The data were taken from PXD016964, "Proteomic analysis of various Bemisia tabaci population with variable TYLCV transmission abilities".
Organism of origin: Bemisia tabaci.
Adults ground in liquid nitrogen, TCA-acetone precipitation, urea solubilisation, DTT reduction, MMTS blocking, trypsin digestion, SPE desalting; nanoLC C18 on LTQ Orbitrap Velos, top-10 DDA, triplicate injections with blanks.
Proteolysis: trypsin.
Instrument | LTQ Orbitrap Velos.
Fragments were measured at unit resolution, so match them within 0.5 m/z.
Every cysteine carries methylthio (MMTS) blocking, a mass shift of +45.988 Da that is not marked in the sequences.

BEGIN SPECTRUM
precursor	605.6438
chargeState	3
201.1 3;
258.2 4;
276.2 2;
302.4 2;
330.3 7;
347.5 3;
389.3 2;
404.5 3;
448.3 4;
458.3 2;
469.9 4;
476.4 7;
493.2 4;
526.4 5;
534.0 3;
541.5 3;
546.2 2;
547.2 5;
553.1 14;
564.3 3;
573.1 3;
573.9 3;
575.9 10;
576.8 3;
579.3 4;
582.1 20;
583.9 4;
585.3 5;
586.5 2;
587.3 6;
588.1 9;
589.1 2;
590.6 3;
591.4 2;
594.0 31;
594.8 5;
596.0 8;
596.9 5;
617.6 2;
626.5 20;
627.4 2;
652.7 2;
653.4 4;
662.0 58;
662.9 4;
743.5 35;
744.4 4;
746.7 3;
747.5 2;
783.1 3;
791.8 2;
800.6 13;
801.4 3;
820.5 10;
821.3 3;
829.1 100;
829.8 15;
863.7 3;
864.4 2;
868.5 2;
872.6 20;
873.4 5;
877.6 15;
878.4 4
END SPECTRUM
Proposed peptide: ASGNYATVIAHNPDTKR
Match confidence: almost certain
Could also be: none
Modifications: none; Molecular formula: C77H123N25O26; Monoisotopic mass: 1813.9071 Da; Error: +1.4 ppm; Explained intensity: 61%; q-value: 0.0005; Protein: Large ribosomal subunit protein uL2 (BEMITA_LOCUS7002, A0A9P0AD58); Organism: Bemisia tabaci; Precursor neutral mass: 1813.910 Da
Interpreted peaks:
404.5  y3 +TKR
469.9  y8 2+
526.4  y9 2+ +I
575.9  y10 2+ +V
626.5  y11 2+ +T
662.0  y12 2+ +A
743.5  y13 2+ +Y
800.6  y14 2+ +N
829.1  y15 2+ +G
553.1  y15 3+
872.6  y16 2+ +S
582.1  y16 3+
330.3  b4
493.2  b5 +Y
564.3  b6 +A
877.6  b9 +TVI
878.4  b9 isotope